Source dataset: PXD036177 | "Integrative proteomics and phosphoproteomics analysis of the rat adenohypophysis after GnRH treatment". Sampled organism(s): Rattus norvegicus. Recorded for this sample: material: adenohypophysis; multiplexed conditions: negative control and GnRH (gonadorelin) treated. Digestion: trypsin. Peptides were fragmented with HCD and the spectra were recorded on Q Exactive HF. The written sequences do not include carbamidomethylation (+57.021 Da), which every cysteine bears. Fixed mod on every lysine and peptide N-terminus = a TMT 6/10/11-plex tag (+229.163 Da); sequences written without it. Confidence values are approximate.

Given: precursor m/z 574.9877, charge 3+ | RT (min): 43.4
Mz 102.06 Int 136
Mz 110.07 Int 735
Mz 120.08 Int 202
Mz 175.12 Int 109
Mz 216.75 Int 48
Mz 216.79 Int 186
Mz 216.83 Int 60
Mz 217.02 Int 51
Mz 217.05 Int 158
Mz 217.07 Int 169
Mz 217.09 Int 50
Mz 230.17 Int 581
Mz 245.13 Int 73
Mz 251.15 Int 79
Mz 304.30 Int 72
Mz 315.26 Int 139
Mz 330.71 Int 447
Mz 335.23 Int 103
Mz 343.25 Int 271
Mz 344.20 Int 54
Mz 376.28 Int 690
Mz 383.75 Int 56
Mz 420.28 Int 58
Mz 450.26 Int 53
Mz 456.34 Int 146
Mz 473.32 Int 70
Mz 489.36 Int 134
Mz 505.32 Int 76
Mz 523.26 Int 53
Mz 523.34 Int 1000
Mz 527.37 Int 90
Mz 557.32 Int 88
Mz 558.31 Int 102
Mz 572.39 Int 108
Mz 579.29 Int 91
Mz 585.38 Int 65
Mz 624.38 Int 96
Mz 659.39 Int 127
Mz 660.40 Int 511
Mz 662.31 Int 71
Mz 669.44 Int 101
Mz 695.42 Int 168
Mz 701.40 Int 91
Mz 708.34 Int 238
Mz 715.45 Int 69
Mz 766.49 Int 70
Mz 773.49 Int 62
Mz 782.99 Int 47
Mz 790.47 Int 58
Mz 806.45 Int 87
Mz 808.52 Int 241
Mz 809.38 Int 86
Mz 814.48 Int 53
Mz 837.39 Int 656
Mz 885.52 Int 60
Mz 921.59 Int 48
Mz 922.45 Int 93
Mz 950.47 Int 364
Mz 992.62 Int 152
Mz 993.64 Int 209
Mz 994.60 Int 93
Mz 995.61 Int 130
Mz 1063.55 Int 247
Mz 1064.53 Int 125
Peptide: GYEEEILHFK
Match confidence: 0.99
Theoretical neutral mass: 1721.9394 Da
Precursor mass error: +1.1 ppm
Bond coverage: 8 of 9
Species: Rattus norvegicus
Stretches of unproven order: G1-Y2
Matched peaks:
Mz 102.06 Int 136 [immonium E]
Mz 110.07 Int 735 [immonium H]
Mz 120.08 Int 202 [immonium F]
Mz 175.12 Int 109 [?]
Mz 216.75 Int 48 [?]
Mz 216.79 Int 186 [?]
Mz 216.83 Int 60 [?]
Mz 217.02 Int 51 [?]
Mz 217.05 Int 158 [?]
Mz 217.07 Int 169 [?]
Mz 217.09 Int 50 [?]
Mz 230.17 Int 581 [intact tag]
Mz 245.13 Int 73 [?]
Mz 251.15 Int 79 [internal LH]
Mz 304.30 Int 72 [?]
Mz 315.26 Int 139 [?]
Mz 330.71 Int 447 [y(3)(2+)]
Mz 335.23 Int 103 [?]
Mz 343.25 Int 271 [?]
Mz 344.20 Int 54 [?]
Mz 376.28 Int 690 [y(1)]
Mz 383.75 Int 56 [?]
Mz 420.28 Int 58 [?]
Mz 450.26 Int 53 [b(2)]
Mz 456.34 Int 146 [?]
Mz 473.32 Int 70 [?]
Mz 489.36 Int 134 [?]
Mz 505.32 Int 76 [?]
Mz 523.26 Int 53 [?]
Mz 523.34 Int 1000 [y(2)]
Mz 527.37 Int 90 [?]
Mz 557.32 Int 88 [?]
Mz 558.31 Int 102 [?]
Mz 572.39 Int 108 [?]
Mz 579.29 Int 91 [b(3)]
Mz 585.38 Int 65 [?]
Mz 624.38 Int 96 [?]
Mz 659.39 Int 127 [?]
Mz 660.40 Int 511 [y(3)]
Mz 662.31 Int 71 [?]
Mz 669.44 Int 101 [?]
Mz 695.42 Int 168 [?]
Mz 701.40 Int 91 [?]
Mz 708.34 Int 238 [b(4)]
Mz 715.45 Int 69 [?]
Mz 766.49 Int 70 [?]
Mz 773.49 Int 62 [y(4)]
Mz 782.99 Int 47 [?]
Mz 790.47 Int 58 [?]
Mz 806.45 Int 87 [?]
Mz 808.52 Int 241 [?]
Mz 809.38 Int 86 [?]
Mz 814.48 Int 53 [?]
Mz 837.39 Int 656 [b(5)]
Mz 885.52 Int 60 [?]
Mz 921.59 Int 48 [?]
Mz 922.45 Int 93 [?]
Mz 950.47 Int 364 [b(6)]
Mz 992.62 Int 152 [?]
Mz 993.64 Int 209 [?]
Mz 994.60 Int 93 [?]
Mz 995.61 Int 130 [?]
Mz 1063.55 Int 247 [b(7)]
Mz 1064.53 Int 125 [?]